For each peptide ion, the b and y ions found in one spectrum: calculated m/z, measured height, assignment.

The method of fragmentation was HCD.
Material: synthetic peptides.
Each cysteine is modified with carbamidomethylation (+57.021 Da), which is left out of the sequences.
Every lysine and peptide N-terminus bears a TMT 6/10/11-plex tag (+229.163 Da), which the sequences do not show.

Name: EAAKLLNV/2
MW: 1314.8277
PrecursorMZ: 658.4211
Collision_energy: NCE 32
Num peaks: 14
232.129 5 y2
359.213 24 b1
429.776 22 b4^2
430.250 10 b2
486.318 50 b5^2
501.287 7 b3
542.860 100 b6^2
599.882 90 b7^2
815.555 5 y5
858.545 2 b4
886.592 5 y6
957.629 10 y7
971.629 2 b5
1084.713 1 b6

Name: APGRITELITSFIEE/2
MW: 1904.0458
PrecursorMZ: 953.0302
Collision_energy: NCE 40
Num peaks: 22
148.060 9 y1
277.103 8 y2
301.207 56 b1
390.187 3 y3
455.282 3 b3
477.782 61 b7^2
534.324 63 b8^2
590.866 58 b9^2
611.383 6 b4
641.390 74 b10^2
684.906 100 b11^2
758.440 24 b12^2
814.982 6 b13^2
825.514 2 b6
879.504 4 b14^2
954.557 20 b7
1067.641 16 b8
1180.725 8 b9
1281.773 3 b10
1368.805 9 b11
1515.873 3 b12
1604.853 3 y14

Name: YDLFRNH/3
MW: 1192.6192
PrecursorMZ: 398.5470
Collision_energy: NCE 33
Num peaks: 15
156.077 34 y1
270.120 7 y2
287.148 12 y4^2
343.690 11 y5^2
393.234 17 b1
401.204 3 y6^2
426.221 14 y3
462.761 33 b5^2
508.260 100 b2
519.782 26 b6^2
573.289 24 y4
621.345 15 b3
686.373 3 y5
768.413 4 b4
801.400 5 y6

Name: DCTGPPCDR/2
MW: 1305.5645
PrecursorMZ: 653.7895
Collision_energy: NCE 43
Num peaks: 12
175.119 93 y1
290.146 10 y2
345.197 64 b1
505.228 21 b2
606.275 24 b3
644.282 18 y5
663.297 100 b4
701.304 27 y6
760.350 12 b5
802.351 10 y7
962.382 45 y8
1132.460 12 b8

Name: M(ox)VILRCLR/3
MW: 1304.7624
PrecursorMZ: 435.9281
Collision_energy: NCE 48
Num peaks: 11
175.119 100 y1
288.203 25 y2
302.671 5 y4^2
359.213 8 y5^2
377.206 31 b1
415.755 9 y6^2
448.234 46 y3
465.289 17 y7^2
476.274 8 b2
717.419 1 y5
929.571 1 y7

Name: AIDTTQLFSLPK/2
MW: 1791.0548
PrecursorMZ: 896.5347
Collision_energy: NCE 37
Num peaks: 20
301.207 24 b1
376.276 10 y1
414.291 13 b2
473.328 100 y2
529.318 37 b3
586.413 8 y3
630.366 9 b4
673.445 11 y4
731.414 9 b5
820.513 9 y5
859.472 20 b6
933.597 4 y6
972.556 14 b7
1061.656 2 y7
1119.625 9 b8
1162.703 2 y8
1206.657 8 b9
1263.751 3 y9
1319.741 3 b10
1378.778 2 y10

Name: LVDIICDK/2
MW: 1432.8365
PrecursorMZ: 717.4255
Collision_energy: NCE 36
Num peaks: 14
343.254 49 b1
376.276 68 y1
442.323 27 b2
491.303 12 y2
557.350 100 b3
651.333 37 y3
670.434 39 b4
764.417 31 y4
783.518 26 b5
877.501 47 y5
943.548 8 b6
992.528 30 y6
1058.575 35 b7
1091.597 33 y7

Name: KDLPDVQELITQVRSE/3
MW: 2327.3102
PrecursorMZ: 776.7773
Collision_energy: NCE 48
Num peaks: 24
148.060 2 y1
235.092 4 y2
294.218 5 b1^2
351.731 100 b2^2
391.194 5 y3
408.273 12 b3^2
456.800 4 b4^2
490.262 3 y4
514.313 65 b5^2
563.847 6 b6^2
587.428 3 b1
618.321 4 y5
627.877 9 b7^2
692.398 5 b8^2
702.455 17 b2
719.368 9 y6
815.539 3 b3
832.452 5 y7
945.536 5 y8
1027.619 6 b5
1074.579 3 y9
1126.687 1 b6
1202.638 1 y10
1301.706 3 y11

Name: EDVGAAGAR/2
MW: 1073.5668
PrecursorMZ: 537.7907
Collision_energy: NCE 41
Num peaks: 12
175.119 70 y1
359.213 12 b1
374.215 8 y4
474.240 65 b2
502.273 23 y6
573.308 23 b3
601.342 100 y7
630.330 54 b4
701.367 58 b5
716.369 12 y8
772.404 20 b6
829.425 41 b7